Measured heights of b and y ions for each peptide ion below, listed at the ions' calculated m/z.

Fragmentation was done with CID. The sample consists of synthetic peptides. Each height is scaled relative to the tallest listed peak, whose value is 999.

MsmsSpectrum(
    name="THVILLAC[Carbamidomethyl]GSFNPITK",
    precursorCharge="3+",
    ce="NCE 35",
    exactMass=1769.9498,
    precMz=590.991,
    mz=np.array([181.1259, 226.1368, 239.1139, 248.1605, 282.6788, 338.1823, 339.2209, 374.7394, 403.7240, 432.2347, 451.2664, 454.7548, 458.2973, 483.2655, 512.2501, 526.7815, 547.7686, 564.3504, 572.3402, 600.3157, 604.3106, 657.3372, 660.8527, 677.4344, 705.8635, 717.3947, 719.4086, 748.4716, 762.4056, 766.9289, 806.4407, 812.9294, 835.4584, 863.4622, 908.5023, 965.5237, 1023.4928, 1052.5558, 1094.5299, 1199.6241, 1313.6671, 1410.7198]),
    intensity=np.array([1, 1, 39, 89, 3, 39, 37, 442, 85, 246, 49, 497, 345, 164, 999, 573, 551, 162, 562, 143, 55, 499, 35, 555, 48, 20, 598, 948, 436, 44, 290, 684, 1, 823, 218, 52, 132, 30, 20, 3, 2, 1]),
    ann=["y3^2", "b4^2", "b2", "y2", "b5^2", "b3", "b6^2", "b7^2", "y7^2", "y8^2", "b4", "b8^2", "y4", "b9^2", "y9^2", "b10^2", "y10^2", "b5", "y5", "b11^2", "y11^2", "b12^2", "y12^2", "b6", "b13^2", "y13^2", "y6", "b7", "b14^2", "y14^2", "y7", "b15^2", "y15^2", "y8", "b8", "b9", "y9", "b10", "y10", "b11", "b12", "b13"]
)

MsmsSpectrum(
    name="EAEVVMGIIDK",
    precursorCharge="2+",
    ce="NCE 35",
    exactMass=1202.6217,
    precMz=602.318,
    mz=np.array([201.0870, 262.1397, 273.1683, 330.1296, 338.6885, 375.2238, 429.1980, 437.7570, 488.3079, 502.2783, 528.2664, 537.7968, 545.3293, 659.3069, 676.3698, 716.3284, 775.4382, 829.4124, 874.5067, 942.4965, 1003.5493, 1057.5234, 1074.5863]),
    intensity=np.array([19, 88, 3, 46, 2, 294, 80, 10, 100, 40, 121, 6, 754, 159, 999, 34, 980, 93, 211, 64, 112, 29, 2]),
    ann=["b2", "y2", "y5^2", "b3", "y6^2", "y3", "b4", "y8^2", "y4", "y9^2", "b5", "y10^2", "y5", "b6", "y6", "b7", "y7", "b8", "y8", "b9", "y9", "b10", "y10"]
)

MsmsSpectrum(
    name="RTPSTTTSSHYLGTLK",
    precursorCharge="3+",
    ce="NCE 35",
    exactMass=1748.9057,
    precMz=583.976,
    mz=np.array([181.1259, 258.1561, 260.1969, 272.1479, 347.7103, 355.2088, 361.2445, 373.1956, 416.2398, 416.7116, 418.2660, 442.2408, 459.7558, 460.2276, 503.2718, 528.7571, 531.3501, 543.2885, 553.7957, 604.3195, 610.2888, 644.3362, 666.8307, 694.4134, 695.3415, 698.3594, 745.3839, 745.8654, 746.8857, 797.4096, 802.4073, 831.4723, 832.4159, 918.5043, 919.4479, 1005.5364, 1056.5068, 1106.5841, 1207.6317, 1219.5702, 1308.6794, 1389.6757]),
    intensity=np.array([6, 33, 77, 37, 12, 162, 54, 36, 587, 587, 221, 169, 224, 224, 408, 576, 704, 178, 324, 90, 674, 290, 699, 999, 685, 33, 579, 579, 536, 112, 413, 529, 481, 362, 623, 250, 81, 107, 23, 17, 4, 3]),
    ann=["y3^2", "b2", "y2", "b5^2", "y6^2", "b3", "y3", "b7^2", "y7^2", "b8^2", "y4", "b4", "y8^2", "b9^2", "y9^2", "b10^2", "y5", "b5", "y10^2", "y11^2", "b11^2", "b6", "b12^2", "y6", "b13^2", "y13^2", "b7", "b14^2", "y14^2", "y15^2", "b15^2", "y7", "b8", "y8", "b9", "y9", "b10", "y10", "y11", "b11", "y12", "b13"]
)

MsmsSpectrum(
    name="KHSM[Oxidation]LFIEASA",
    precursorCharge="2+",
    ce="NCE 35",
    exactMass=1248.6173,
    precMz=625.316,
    mz=np.array([177.0870, 248.1241, 266.1612, 307.1600, 353.1932, 377.1667, 380.6942, 437.2362, 490.2508, 500.2286, 501.7575, 537.2761, 561.2684, 580.7921, 613.3126, 637.3192, 750.4033, 760.3810, 873.4651, 897.4387, 984.4706, 1002.5077, 1073.5448, 1121.5295, 1160.5769]),
    intensity=np.array([12, 37, 22, 1, 9, 50, 7, 45, 56, 22, 138, 820, 3, 999, 57, 15, 16, 120, 264, 9, 42, 167, 143, 8, 1]),
    ann=["y2", "y3", "b2", "b5^2", "b3", "y4", "b6^2", "b7^2", "y5", "b4", "b8^2", "b9^2", "y10^2", "b10^2", "b5", "y6", "y7", "b6", "b7", "y8", "y9", "b8", "b9", "y10", "b10"]
)

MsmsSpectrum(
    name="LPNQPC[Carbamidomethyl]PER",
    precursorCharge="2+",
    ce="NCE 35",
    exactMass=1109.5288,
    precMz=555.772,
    mz=np.array([175.1190, 211.1441, 281.1261, 304.1616, 325.1870, 329.6525, 393.6818, 401.2143, 450.7032, 453.2456, 499.2296, 550.2984, 561.2449, 658.2977, 710.3290, 786.3563, 807.3818, 900.3992, 936.4244, 997.4520]),
    intensity=np.array([26, 36, 1, 4, 25, 31, 7, 92, 41, 298, 885, 3, 14, 999, 52, 122, 2, 183, 56, 18]),
    ann=["y1", "b2", "y4^2", "y2", "b3", "y5^2", "y6^2", "y3", "y7^2", "b4", "y8^2", "b5", "y4", "y5", "b6", "y6", "b7", "y7", "b8", "y8"]
)

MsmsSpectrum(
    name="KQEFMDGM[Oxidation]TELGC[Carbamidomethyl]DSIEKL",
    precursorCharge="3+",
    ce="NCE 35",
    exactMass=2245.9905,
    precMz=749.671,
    mz=np.array([257.1608, 260.1969, 267.1396, 295.1814, 332.6598, 386.2034, 389.2395, 390.1733, 461.2209, 492.2017, 502.3235, 517.7630, 533.2719, 582.2843, 589.3555, 607.2468, 632.8081, 663.7889, 664.3123, 692.2996, 704.3825, 706.3258, 772.3149, 779.3392, 792.3500, 829.8284, 836.3607, 857.8702, 864.4131, 873.3444, 921.4346, 929.8864, 931.4045, 983.3961, 994.4077, 995.9258, 1034.5187, 1058.4552, 1059.9551, 1084.4438, 1163.5613, 1213.4863, 1264.6089, 1326.5704]),
    intensity=np.array([19, 93, 11, 22, 11, 28, 75, 11, 21, 64, 33, 67, 44, 139, 94, 158, 144, 213, 229, 170, 125, 623, 25, 12, 9, 61, 42, 33, 55, 70, 248, 97, 51, 61, 999, 507, 34, 597, 343, 56, 58, 58, 19, 24]),
    ann=["b2", "y2", "b4^2", "y5^2", "b5^2", "b3", "y3", "b6^2", "y8^2", "b8^2", "y4", "y9^2", "b4", "y10^2", "y5", "b10^2", "y11^2", "b11^2", "b5", "b12^2", "y6", "y12^2", "b13^2", "b6", "y14^2", "b14^2", "b7", "y15^2", "y7", "b15^2", "y8", "b16^2", "y16^2", "b8", "b17^2", "y17^2", "y9", "b18^2", "y18^2", "b9", "y10", "b10", "y11", "b11"]
)

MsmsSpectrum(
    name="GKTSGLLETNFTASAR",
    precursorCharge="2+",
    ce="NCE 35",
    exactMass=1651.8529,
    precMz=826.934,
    mz=np.array([246.1561, 287.1714, 333.1881, 374.2034, 404.2252, 431.2249, 434.2196, 444.2453, 501.2667, 505.2729, 544.3090, 555.2829, 625.3248, 640.3357, 652.3413, 657.3930, 660.8433, 683.8517, 704.3594, 734.3755, 766.3842, 786.4356, 798.4230, 867.4319, 887.4833, 996.4745, 1001.5262, 1109.5586, 1148.5946, 1222.6426, 1249.6423, 1279.6641, 1320.6794, 1366.6962, 1407.7114, 1467.7438, 1478.7485]),
    intensity=np.array([22, 19, 58, 39, 69, 20, 5, 16, 31, 143, 160, 57, 14, 46, 150, 264, 10, 34, 24, 57, 298, 263, 322, 684, 88, 999, 59, 865, 75, 161, 55, 253, 77, 253, 19, 179, 35]),
    ann=["y2", "b3", "y3", "b4", "y4", "b5", "y8^2", "b9^2", "b10^2", "y5", "b6", "y10^2", "b12^2", "y12^2", "y6", "b7", "b13^2", "y13^2", "b14^2", "y14^2", "y7", "b8", "y15^2", "y8", "b9", "y9", "b10", "y10", "b11", "y11", "b12", "y12", "b13", "y13", "b14", "y14", "b15"]
)

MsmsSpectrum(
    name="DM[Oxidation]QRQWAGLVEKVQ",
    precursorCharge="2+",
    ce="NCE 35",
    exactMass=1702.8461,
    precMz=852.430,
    mz=np.array([246.1448, 263.0696, 374.2398, 386.7318, 391.1282, 422.2504, 466.7058, 495.2165, 503.2824, 515.2900, 547.2293, 551.7585, 601.2928, 602.3508, 657.3699, 665.8141, 675.2879, 715.4349, 729.8616, 772.4564, 779.3958, 794.9169, 843.4935, 861.3672, 932.4043, 989.4258, 1029.5728, 1102.5099, 1157.6313, 1201.5782, 1313.7324, 1330.6208, 1441.7910, 1458.7158, 1557.7842]),
    intensity=np.array([7, 2, 62, 1, 1, 1, 3, 11, 72, 1, 19, 61, 32, 55, 26, 44, 32, 14, 54, 58, 999, 405, 114, 51, 134, 35, 16, 198, 5, 300, 13, 232, 2, 37, 3]),
    ann=["y2", "b2", "y3", "y7^2", "b3", "y8^2", "b7^2", "b8^2", "y4", "y9^2", "b4", "b9^2", "b10^2", "y5", "y11^2", "b11^2", "b5", "y6", "b12^2", "y7", "b13^2", "y13^2", "y8", "b6", "b7", "b8", "y9", "b9", "y10", "b10", "y11", "b11", "y12", "b12", "b13"]
)

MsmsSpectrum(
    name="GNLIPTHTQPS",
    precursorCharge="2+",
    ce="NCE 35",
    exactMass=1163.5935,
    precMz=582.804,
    mz=np.array([172.0717, 203.1026, 285.1375, 285.1557, 331.1612, 367.2032, 384.1878, 398.2398, 417.7271, 432.2089, 440.7298, 481.7563, 495.2926, 497.2718, 530.2827, 554.2933, 569.2678, 596.3402, 670.3155, 733.3992, 767.3682, 834.4468, 880.4523, 962.5054, 993.5364, 1059.5582]),
    intensity=np.array([27, 249, 287, 287, 5, 1, 14, 322, 2, 6, 10, 28, 10, 33, 69, 29, 7, 3, 7, 11, 999, 11, 93, 766, 8, 1]),
    ann=["b2", "y2", "y5^2", "b3", "y3", "b7^2", "y7^2", "b4", "b8^2", "y4", "y8^2", "b9^2", "b5", "y9^2", "b10^2", "y10^2", "y5", "b6", "y6", "b7", "y7", "b8", "y8", "b9", "y9", "b10"]
)

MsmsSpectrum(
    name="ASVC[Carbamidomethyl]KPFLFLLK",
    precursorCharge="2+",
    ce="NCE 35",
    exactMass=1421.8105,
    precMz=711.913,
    mz=np.array([258.1448, 260.1969, 322.1653, 373.2809, 418.1755, 439.2809, 452.2415, 503.3284, 520.3494, 525.7757, 546.2704, 582.3177, 583.3438, 632.8779, 633.4334, 643.3232, 676.3940, 780.5018, 790.3916, 877.5546, 903.4757, 1005.6495, 1050.5441, 1163.6282, 1165.6802, 1264.7487, 1276.7123]),
    intensity=np.array([7, 85, 1, 46, 79, 4, 15, 36, 71, 29, 36, 35, 171, 277, 277, 10, 109, 29, 11, 999, 39, 248, 134, 191, 170, 12, 128]),
    ann=["b3", "y2", "b6^2", "y3", "b4", "y7^2", "b8^2", "y8^2", "y4", "b9^2", "b5", "b10^2", "y9^2", "y10^2", "y5", "b6", "y11^2", "y6", "b7", "y7", "b8", "y8", "b9", "b10", "y9", "y10", "b11"]
)

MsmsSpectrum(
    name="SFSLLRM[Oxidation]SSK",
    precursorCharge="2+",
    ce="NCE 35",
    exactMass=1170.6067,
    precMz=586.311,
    mz=np.array([234.1448, 235.1077, 312.6603, 321.1768, 322.1397, 425.7444, 435.2238, 468.2122, 469.2604, 469.7419, 513.2579, 542.7946, 548.3079, 624.3134, 704.4090, 737.3975, 850.4815, 851.4444, 937.5135, 938.4764, 1025.5084, 1084.5819]),
    intensity=np.array([96, 274, 16, 96, 171, 124, 51, 146, 999, 999, 27, 188, 50, 379, 277, 430, 203, 196, 488, 414, 531, 6]),
    ann=["y2", "b2", "y5^2", "y3", "b3", "y7^2", "b4", "y4", "y8^2", "b8^2", "b9^2", "y9^2", "b5", "y5", "b6", "y6", "y7", "b7", "y8", "b8", "b9", "y9"]
)

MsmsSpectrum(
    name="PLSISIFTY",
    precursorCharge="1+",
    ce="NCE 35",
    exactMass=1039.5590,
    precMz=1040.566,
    mz=np.array([298.1761, 411.2602, 430.1973, 498.2922, 611.3763, 630.3134, 743.3974, 758.4447, 830.4294, 859.4924]),
    intensity=np.array([57, 204, 42, 203, 501, 99, 99, 570, 114, 999]),
    ann=["b3", "b4", "y3", "b5", "b6", "y5", "y6", "b7", "y7", "b8"]
)

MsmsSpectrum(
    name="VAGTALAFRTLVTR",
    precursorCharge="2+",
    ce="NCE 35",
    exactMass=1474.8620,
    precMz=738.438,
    mz=np.array([228.1343, 276.1666, 329.1819, 375.2350, 400.2191, 444.2585, 446.7718, 482.2903, 488.3191, 513.3031, 538.8324, 551.3244, 574.3510, 584.3402, 589.3668, 624.8748, 651.3824, 653.3855, 688.9041, 731.4086, 745.4679, 887.5098, 892.5363, 963.5734, 988.5574, 1076.6575, 1101.6415, 1147.6946, 1200.7100, 1248.7423, 1301.7576, 1305.7638, 1376.8009]),
    intensity=np.array([16, 215, 66, 183, 90, 172, 86, 123, 254, 95, 272, 63, 350, 92, 811, 153, 40, 574, 225, 36, 44, 414, 151, 112, 239, 100, 398, 73, 713, 30, 999, 13, 4]),
    ann=["b3", "y2", "b4", "y3", "b5", "b9^2", "y7^2", "y8^2", "y4", "b6", "y9^2", "b11^2", "y10^2", "b7", "y5", "y11^2", "b13^2", "y12^2", "y13^2", "b8", "y6", "b9", "y7", "y8", "b10", "y9", "b11", "y10", "b12", "y11", "b13", "y12", "y13"]
)

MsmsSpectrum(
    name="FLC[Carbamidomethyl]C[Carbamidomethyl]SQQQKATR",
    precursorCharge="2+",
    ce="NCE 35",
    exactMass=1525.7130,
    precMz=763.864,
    mz=np.array([261.1598, 276.1666, 347.2037, 421.1904, 430.2408, 473.7569, 475.2987, 553.7722, 581.2211, 590.7655, 603.3573, 633.7875, 668.2531, 676.8079, 690.3295, 731.4158, 796.3116, 859.4744, 924.3702, 946.5065, 1052.4288, 1106.5371, 1180.5238, 1251.5609, 1266.5677, 1352.6085, 1379.6519]),
    intensity=np.array([43, 93, 236, 126, 5, 8, 255, 94, 23, 3, 265, 999, 23, 8, 224, 288, 37, 165, 55, 337, 64, 313, 40, 83, 214, 65, 1]),
    ann=["b2", "y2", "y3", "b3", "y7^2", "y8^2", "y4", "y9^2", "b4", "b9^2", "y5", "y10^2", "b5", "b11^2", "y11^2", "y6", "b6", "y7", "b7", "y8", "b8", "y9", "b9", "b10", "y10", "b11", "y11"]
)